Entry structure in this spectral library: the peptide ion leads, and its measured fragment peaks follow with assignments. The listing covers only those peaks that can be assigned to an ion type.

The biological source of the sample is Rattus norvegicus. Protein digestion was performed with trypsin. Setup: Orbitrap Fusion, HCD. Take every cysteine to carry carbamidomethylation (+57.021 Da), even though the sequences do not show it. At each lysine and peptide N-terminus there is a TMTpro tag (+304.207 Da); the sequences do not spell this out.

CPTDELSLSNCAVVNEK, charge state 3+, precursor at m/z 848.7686
pic 201.123 intensité 11 "int(LS)"
pic 232.075 intensité 10 "int(CA)"
pic 245.077 intensité 12 "int(DE)"
pic 305.214 intensité 21 "whole tag"
pic 331.143 intensité 10 "int(CAV)"
pic 346.118 intensité 10 "int(NCA)"
pic 362.113 intensité 11 "int(SNC)"
pic 437.250 intensité 11 "a1"
pic 451.320 intensité 89 "y1"
pic 465.245 intensité 100 "b1"
pic 562.352 intensité 11 "y2-H2O"
pic 580.362 intensité 36 "y2"
pic 663.345 intensité 27 "b3"
pic 694.405 intensité 91 "y3"
pic 778.372 intensité 52 "b4"
pic 793.474 intensité 83 "y4"
pic 892.541 intensité 23 "y5"
pic 907.415 intensité 78 "b5"
pic 963.579 intensité 15 "y6"
pic 1020.499 intensité 48 "b6"
pic 1089.520 intensité 47 "b7-H2O"
pic 1107.530 intensité 33 "b7"
pic 1202.604 intensité 13 "b8-H2O"
pic 1220.616 intensité 10 "b8"
How sure: confident, 99%

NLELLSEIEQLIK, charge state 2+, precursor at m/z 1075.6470
pic 305.214 intensité 24 "whole tag"
pic 372.176 intensité 10 "int(EIE)"
pic 419.258 intensité 51 "b1"
pic 451.320 intensité 100 "y1"
pic 532.342 intensité 23 "b2"
pic 564.404 intensité 53 "y2"
pic 661.384 intensité 75 "b3"
pic 677.488 intensité 39 "y3"
pic 774.469 intensité 53 "b4"
pic 805.549 intensité 10 "y4"
pic 887.552 intensité 44 "b5"
pic 917.570 intensité 12 "y5-NH3"
pic 974.585 intensité 17 "b6"
pic 1103.629 intensité 19 "b7"
How sure: confident, 99%